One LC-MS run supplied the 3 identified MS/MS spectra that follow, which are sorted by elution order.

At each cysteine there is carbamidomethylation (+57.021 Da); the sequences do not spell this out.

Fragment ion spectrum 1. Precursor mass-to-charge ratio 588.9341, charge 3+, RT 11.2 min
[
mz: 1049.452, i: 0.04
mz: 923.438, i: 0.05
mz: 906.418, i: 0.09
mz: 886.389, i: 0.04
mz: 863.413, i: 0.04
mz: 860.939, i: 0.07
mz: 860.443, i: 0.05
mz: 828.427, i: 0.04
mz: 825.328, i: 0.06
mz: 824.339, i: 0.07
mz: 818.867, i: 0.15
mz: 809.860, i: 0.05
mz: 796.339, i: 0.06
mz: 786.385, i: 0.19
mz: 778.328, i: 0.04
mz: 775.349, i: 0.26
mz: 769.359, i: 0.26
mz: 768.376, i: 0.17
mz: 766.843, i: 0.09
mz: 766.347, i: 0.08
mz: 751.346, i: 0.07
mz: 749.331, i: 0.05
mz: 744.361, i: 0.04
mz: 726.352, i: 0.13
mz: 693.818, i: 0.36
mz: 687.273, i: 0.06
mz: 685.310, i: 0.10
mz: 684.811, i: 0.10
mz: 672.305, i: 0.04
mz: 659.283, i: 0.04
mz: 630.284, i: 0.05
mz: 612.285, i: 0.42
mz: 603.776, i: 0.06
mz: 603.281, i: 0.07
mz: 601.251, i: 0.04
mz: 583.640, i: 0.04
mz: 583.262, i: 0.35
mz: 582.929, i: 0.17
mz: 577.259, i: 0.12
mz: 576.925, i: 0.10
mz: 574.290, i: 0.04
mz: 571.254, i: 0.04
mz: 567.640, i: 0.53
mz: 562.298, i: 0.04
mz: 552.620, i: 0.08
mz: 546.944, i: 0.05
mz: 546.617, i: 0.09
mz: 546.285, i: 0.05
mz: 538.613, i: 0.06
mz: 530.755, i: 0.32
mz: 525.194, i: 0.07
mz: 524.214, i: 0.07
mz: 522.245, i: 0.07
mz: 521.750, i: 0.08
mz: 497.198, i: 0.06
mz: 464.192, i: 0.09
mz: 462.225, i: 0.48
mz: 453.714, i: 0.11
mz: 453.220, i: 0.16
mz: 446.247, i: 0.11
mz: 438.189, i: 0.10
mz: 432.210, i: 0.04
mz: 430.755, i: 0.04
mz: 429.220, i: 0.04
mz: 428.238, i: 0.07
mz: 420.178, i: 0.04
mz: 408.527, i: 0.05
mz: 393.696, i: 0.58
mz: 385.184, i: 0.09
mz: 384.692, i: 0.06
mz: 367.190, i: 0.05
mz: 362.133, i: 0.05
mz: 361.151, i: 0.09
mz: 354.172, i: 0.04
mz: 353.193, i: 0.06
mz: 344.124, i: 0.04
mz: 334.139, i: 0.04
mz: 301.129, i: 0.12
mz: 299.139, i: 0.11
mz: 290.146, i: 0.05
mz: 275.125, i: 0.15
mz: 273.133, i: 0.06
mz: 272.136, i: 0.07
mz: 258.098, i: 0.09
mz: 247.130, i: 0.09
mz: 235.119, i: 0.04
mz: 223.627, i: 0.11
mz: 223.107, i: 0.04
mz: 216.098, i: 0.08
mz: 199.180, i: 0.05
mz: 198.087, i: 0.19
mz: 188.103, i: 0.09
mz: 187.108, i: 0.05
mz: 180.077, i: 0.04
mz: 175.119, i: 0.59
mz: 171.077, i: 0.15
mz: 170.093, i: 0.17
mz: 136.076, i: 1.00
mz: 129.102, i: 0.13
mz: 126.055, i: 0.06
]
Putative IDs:
* QSYYYHHPQDRDR: 99%
Identified fragments:
* 136.076 = immonium Y
* 175.119 = y1
* 188.103 = a2
* 198.087 = b2-H2O
* 216.098 = b2
* 223.627 = y3(2+)
* 235.119 = internal HP
* 247.130 = internal HH-CO
* 272.136 = y2-H2O
* 273.133 = internal YH-CO
* 275.125 = internal HH
* 290.146 = y2
* 301.129 = internal YH
* 361.151 = b3-H2O
* 362.133 = b3-NH3
* 384.692 = y6-H2O(2+)
* 385.184 = y6-NH3(2+)
* 393.696 = y6(2+)
* 428.238 = y3-H2O
* 429.220 = y3-NH3
* 438.189 = internal YHH
* 446.247 = y3
* 453.220 = y7-H2O(2+)
* 453.714 = y7-NH3(2+)
* 462.225 = y7(2+)
* 464.192 = internal YYH
* 521.750 = y8-H2O(2+)
* 522.245 = y8-NH3(2+)
* 524.214 = b4-H2O
* 525.194 = b4-NH3
* 530.755 = y8(2+)
* 582.929 = prec-H2O(3+)
* 583.262 = prec-NH3(3+)
* 601.251 = internal YYHH
* 603.281 = y9-H2O(2+)
* 603.776 = y9-NH3(2+)
* 612.285 = y9(2+)
* 672.305 = y5-NH3
* 684.811 = y10-H2O(2+)
* 685.310 = y10-NH3(2+)
* 687.273 = b5-H2O
* 693.818 = y10(2+)
* 766.347 = y11-H2O(2+)
* 766.843 = y11-NH3(2+)
* 768.376 = y6-H2O
* 769.359 = y6-NH3
* 775.349 = y11(2+)
* 786.385 = y6
* 809.860 = y12-H2O(2+)
* 818.867 = y12(2+)
* 824.339 = b6-H2O
* 906.418 = y7-NH3
* 923.438 = y7

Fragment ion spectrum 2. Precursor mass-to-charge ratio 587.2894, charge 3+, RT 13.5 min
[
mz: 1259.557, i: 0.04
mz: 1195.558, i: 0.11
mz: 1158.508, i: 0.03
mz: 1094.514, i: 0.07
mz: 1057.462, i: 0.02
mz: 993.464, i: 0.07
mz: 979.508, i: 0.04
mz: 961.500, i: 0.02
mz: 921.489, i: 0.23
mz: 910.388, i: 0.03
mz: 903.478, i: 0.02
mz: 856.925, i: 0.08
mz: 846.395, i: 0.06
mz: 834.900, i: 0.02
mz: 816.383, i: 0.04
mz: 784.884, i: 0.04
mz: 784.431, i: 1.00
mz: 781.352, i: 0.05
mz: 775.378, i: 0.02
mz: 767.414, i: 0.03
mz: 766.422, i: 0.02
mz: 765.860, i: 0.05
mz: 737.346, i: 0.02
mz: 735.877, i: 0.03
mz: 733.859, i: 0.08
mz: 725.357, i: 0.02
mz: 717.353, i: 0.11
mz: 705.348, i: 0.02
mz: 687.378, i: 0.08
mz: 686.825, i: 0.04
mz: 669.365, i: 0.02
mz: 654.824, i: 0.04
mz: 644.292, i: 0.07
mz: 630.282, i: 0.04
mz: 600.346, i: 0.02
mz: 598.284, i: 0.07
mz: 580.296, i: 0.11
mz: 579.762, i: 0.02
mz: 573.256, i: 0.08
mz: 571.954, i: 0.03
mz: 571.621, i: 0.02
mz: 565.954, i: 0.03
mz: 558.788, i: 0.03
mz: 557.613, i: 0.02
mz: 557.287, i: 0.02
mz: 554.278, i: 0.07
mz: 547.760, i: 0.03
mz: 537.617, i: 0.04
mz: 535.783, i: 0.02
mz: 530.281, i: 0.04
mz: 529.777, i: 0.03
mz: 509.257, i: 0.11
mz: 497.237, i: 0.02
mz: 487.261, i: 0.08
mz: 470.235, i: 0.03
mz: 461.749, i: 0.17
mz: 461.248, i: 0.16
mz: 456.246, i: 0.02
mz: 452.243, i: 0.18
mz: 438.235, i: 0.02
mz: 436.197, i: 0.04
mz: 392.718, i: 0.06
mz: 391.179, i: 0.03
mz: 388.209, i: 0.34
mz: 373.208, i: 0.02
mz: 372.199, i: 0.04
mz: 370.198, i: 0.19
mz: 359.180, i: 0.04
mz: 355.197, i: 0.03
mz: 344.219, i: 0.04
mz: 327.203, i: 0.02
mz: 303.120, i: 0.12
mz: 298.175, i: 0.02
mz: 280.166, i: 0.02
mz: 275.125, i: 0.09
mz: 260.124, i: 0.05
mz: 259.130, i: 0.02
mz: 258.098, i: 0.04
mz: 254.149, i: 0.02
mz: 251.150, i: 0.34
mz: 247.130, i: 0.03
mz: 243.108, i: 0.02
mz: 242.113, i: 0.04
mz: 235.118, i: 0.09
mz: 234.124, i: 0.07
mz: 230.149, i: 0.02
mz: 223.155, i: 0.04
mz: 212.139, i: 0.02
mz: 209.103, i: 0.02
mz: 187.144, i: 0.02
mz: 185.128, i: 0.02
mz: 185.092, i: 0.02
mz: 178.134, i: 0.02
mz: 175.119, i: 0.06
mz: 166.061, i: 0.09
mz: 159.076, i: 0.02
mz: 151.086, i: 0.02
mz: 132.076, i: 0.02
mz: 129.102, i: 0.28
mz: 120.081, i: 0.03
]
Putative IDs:
* KTGTITTFEHAHNM(+15.99)R: 90%
Identified fragments:
* 120.081 = immonium F
* 175.119 = y1
* 212.139 = b2-H2O
* 230.149 = b2
* 359.180 = y6-CH4SO(2+)
* 372.199 = y3-CH4SO
* 391.179 = y6(2+)
* 436.197 = y3
* 509.257 = y4-CH4SO
* 547.760 = y9-CH4SO(2+)
* 558.788 = b10(2+)
* 565.954 = prec-CH4SO(3+)
* 573.256 = y4
* 579.762 = y9(2+)
* 580.296 = y5-CH4SO
* 598.284 = y10-CH4SO(2+)
* 630.282 = y10(2+)
* 644.292 = y5
* 654.824 = y11-CH4SO(2+)
* 686.825 = y11(2+)
* 705.348 = y12-CH4SO(2+)
* 717.353 = y6-CH4SO
* 733.859 = y13-CH4SO(2+)
* 737.346 = y12(2+)
* 765.860 = y13(2+)
* 781.352 = y6
* 816.383 = y14(2+)
* 846.395 = y7-CH4SO
* 910.388 = y7
* 961.500 = b9-H2O
* 979.508 = b9
* 993.464 = y8-CH4SO
* 1057.462 = y8
* 1094.514 = y9-CH4SO
* 1158.508 = y9
* 1195.558 = y10-CH4SO
* 1259.557 = y10
Apparently also in the isolation window: IHHPSLPASGR, 2+, precursor 586.32. Ions: b2 251.150, b3 388.209, y5 487.261, y6 600.346, y7 687.378, y8 784.431, y9 921.489

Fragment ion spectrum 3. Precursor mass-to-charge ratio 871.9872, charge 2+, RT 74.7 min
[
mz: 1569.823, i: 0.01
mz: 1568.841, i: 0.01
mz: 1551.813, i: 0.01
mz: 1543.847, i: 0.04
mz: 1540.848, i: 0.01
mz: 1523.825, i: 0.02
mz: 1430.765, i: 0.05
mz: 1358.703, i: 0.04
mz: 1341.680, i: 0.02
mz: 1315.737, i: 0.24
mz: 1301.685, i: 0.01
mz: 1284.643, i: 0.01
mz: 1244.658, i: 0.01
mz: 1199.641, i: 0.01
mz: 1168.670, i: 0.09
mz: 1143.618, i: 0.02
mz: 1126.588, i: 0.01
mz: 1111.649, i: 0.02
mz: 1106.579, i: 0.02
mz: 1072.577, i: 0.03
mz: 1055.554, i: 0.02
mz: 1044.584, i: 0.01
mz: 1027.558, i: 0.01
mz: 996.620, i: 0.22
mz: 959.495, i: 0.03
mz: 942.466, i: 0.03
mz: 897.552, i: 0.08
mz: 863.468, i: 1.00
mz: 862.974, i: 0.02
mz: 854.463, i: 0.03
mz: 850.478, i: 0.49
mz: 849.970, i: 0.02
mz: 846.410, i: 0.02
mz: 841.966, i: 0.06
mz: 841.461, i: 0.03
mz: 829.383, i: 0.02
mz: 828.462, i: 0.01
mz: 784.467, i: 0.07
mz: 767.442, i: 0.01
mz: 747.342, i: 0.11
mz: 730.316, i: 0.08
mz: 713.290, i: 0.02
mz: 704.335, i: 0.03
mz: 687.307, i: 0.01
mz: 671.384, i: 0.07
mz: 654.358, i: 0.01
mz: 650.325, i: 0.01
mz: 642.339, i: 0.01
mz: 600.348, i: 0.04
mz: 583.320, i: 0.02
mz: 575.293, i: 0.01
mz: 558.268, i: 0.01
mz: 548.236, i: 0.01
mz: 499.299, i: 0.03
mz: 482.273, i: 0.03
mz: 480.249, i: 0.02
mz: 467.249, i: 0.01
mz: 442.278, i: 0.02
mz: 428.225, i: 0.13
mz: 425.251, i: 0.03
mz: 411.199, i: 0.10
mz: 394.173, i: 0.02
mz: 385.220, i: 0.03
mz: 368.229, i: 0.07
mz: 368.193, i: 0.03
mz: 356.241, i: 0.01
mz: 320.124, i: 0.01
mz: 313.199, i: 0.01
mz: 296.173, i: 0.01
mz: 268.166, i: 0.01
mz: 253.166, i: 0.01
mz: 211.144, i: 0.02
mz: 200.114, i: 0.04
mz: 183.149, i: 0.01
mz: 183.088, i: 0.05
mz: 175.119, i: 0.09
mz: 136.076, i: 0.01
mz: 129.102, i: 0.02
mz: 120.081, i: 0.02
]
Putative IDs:
* (+43.01)-RLDFGDVLLATGGPLR: 99%
Identified fragments:
* 120.081 = immonium F
* 175.119 = y1
* 183.149 = internal PL-CO
* 200.114 = b1
* 211.144 = internal PL
* 268.166 = internal GPL
* 296.173 = b2-NH3
* 313.199 = b2
* 320.124 = internal DFG
* 368.229 = y3-NH3
* 411.199 = b3-NH3
* 425.251 = y4-NH3
* 428.225 = b3
* 442.278 = y4
* 480.249 = b8(2+)
* 482.273 = y5-NH3
* 499.299 = y5
* 558.268 = b4-NH3
* 575.293 = b4
* 583.320 = y6-NH3
* 600.348 = y6
* 642.339 = b12-H2O(2+)
* 654.358 = y7-NH3
* 671.384 = y7
* 730.316 = b6-NH3
* 747.342 = b6
* 767.442 = y8-NH3
* 784.467 = y8
* 829.383 = b7-NH3
* 846.410 = b7
* 862.974 = prec-H2O(2+)
* 863.468 = prec-NH3(2+)
* 897.552 = y9
* 942.466 = b8-NH3
* 959.495 = b8
* 996.620 = y10
* 1044.584 = a9
* 1055.554 = b9-NH3
* 1072.577 = b9
* 1111.649 = y11
* 1126.588 = b10-NH3
* 1143.618 = b10
* 1168.670 = y12
* 1244.658 = b11
* 1301.685 = b12
* 1315.737 = y13
* 1341.680 = b13-NH3
* 1358.703 = b13
* 1430.765 = y14
* 1540.848 = a15
* 1543.847 = y15
* 1551.813 = b15-NH3
* 1568.841 = b15

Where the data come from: Sample from Homo sapiens. Fragmentation method: HCD.